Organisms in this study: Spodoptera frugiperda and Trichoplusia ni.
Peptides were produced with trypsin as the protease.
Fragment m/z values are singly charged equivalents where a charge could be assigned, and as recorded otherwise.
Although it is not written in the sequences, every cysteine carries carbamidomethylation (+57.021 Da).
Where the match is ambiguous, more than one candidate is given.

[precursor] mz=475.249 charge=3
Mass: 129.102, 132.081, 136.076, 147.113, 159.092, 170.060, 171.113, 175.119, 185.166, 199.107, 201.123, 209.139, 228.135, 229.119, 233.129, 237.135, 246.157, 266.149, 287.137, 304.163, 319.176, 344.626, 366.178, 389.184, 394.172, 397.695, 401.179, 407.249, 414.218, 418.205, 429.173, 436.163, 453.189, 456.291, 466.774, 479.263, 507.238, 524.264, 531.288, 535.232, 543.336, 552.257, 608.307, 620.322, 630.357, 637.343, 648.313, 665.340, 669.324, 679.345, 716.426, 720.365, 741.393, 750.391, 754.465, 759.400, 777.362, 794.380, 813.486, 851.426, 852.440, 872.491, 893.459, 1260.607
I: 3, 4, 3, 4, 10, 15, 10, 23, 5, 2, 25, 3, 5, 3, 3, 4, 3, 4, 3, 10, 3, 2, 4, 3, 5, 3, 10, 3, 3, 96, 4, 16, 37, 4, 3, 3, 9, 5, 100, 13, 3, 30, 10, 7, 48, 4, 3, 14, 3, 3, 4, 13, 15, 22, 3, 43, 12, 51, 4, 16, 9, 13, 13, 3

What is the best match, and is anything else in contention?
WEHVIEVINER, probability 99%

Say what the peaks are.
m/z 175.12: y1
m/z 304.16: y2
m/z 418.21: y3
m/z 531.29: y4
m/z 266.15: y4^2+
m/z 630.36: y5
m/z 759.40: y6
m/z 872.49: y7
m/z 453.19: b3
m/z 552.26: b4
m/z 665.34: b5
m/z 794.38: b6
m/z 397.70: b6^2+
m/z 893.46: b7
m/z 287.14: y2-NH3
m/z 401.18: y3-NH3
m/z 741.39: y6-H2O
m/z 524.26: a4
m/z 637.34: a5
m/z 201.12: int EV-CO
m/z 209.14: int HV-CO
m/z 228.14: int IN
m/z 229.12: int EV
m/z 237.14: int HV
m/z 366.18: int EHV
m/z 479.26: int EHVI
m/z 159.09: Imm-W

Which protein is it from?
type I protein arginine methyltransferase (LOC113504193, A0A7E5WP84, Trichoplusia ni), residues 96 to 106.

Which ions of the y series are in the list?
y1, y2, y3, y4, y5, y6 and y7.